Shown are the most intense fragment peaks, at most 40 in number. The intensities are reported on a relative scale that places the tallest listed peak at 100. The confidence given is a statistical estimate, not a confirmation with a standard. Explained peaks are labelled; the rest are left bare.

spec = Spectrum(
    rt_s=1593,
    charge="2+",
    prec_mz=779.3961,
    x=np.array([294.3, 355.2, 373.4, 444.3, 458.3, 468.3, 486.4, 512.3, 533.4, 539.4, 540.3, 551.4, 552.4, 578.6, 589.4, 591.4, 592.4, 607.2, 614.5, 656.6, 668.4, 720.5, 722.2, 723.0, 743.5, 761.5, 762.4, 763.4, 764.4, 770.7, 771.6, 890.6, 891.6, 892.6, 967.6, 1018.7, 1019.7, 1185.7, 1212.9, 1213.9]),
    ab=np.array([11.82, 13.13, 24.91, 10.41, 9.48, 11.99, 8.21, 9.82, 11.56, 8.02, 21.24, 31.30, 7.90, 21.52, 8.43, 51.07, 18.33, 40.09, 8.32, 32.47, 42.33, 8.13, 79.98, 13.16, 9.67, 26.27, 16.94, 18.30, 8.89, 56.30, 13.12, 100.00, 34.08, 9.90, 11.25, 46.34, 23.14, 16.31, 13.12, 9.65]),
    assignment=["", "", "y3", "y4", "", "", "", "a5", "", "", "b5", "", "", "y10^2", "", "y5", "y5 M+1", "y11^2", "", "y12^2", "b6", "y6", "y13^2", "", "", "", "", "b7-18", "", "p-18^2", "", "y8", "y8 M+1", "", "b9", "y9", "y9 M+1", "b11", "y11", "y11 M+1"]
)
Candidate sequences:
1. DMVGHKLGEFAPTR	near certain
Precursor error: +0.4 ppm; Share of listed intensity explained: 75%; Bond coverage: 10 of 13; Protein: Small ribosomal subunit protein uS19 (rpsS, P21476); Taxon: Bacillus subtilis; Order taken from the database: L7-G8, P12-R14

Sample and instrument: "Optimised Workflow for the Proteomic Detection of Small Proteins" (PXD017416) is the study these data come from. The sample material stems from Bacillus subtilis subsp. subtilis str. 168. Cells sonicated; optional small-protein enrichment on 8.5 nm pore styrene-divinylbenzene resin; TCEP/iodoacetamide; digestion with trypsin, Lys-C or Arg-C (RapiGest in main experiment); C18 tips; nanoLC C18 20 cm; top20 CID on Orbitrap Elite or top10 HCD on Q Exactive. The sample: strain: 168 trp+; material: cells (intracellular proteins); extract: Arg-C digest; method: LTQ Orbitrap Elite, CID. Digestion was done with trypsin. The peptide ions were fragmented by CID. Fragments were measured at unit resolution, so match them within 0.5 m/z.